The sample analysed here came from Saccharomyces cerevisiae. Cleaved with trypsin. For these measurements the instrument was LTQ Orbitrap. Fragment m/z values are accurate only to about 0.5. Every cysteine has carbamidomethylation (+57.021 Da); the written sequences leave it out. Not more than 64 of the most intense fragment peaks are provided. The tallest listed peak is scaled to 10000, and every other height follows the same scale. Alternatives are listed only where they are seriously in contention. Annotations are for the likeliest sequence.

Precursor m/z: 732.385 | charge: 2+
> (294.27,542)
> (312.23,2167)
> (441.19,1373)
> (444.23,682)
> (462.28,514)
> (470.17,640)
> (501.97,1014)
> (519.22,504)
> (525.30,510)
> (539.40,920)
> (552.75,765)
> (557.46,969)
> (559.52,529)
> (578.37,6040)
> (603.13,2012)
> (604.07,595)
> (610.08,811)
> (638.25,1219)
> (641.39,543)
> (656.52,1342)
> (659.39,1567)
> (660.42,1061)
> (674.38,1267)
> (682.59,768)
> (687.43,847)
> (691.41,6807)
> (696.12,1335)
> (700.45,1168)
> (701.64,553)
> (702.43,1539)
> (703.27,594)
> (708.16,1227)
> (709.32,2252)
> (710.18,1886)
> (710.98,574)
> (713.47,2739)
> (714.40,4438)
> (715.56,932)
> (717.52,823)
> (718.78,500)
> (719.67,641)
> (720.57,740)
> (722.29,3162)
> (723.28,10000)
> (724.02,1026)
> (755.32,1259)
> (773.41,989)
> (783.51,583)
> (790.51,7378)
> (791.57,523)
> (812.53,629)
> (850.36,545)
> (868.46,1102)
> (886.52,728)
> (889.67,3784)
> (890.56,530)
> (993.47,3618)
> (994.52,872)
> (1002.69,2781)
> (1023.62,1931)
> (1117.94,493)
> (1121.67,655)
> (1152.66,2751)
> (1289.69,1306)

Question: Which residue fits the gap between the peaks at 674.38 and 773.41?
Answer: The observed gap, 99.03, agrees with the residue mass of valine (V), 99.07.

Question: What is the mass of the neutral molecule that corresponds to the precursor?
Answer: Computed: 1462.755 Da. Method: (m/z − 1.00728) × 2.

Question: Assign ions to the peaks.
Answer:
| m/z | ion |
|---|---|
| 723.28 | p-18^2 |
| 790.51 | y6 |
| 691.41 | y5 |
| 578.37 | y4 |
| 889.67 | y7 |
| 1002.69 | y8 |
| 1152.66 | b11 |
| 312.23 | y2 |
| 1023.62 | b10 |
| 441.19 | y3 |
| 1289.69 | b12 |
| 674.38 | b7 |
| 868.46 | b9-18 |
| 501.97 | y8^2 |
| 773.41 | b8 |
| 610.08 | y10^2 |
| 886.52 | b9 |
| 444.23 | b5-18 |
| 294.27 | y2-18 |
| 890.56 | y7 iso1 |
| 559.52 | y9^2 |
| 791.57 | y6 iso1 |
| 462.28 | b5 |

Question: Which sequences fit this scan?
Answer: SGTTDLVVLHEHR (confident, 99%)

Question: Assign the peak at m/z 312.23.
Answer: Ion: y2. m/z: 312.23. Corresponds to the last 2 residues (HR), charge 1+.

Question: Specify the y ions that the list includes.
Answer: y2, y3, y4, y5, y6, y7, y8, y9 and y10.

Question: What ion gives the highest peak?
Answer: Peak m/z 723.28 -> p-18^2: the whole peptide after loss of water.

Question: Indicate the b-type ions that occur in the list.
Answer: b5, b7, b8, b9, b10, b11 and b12.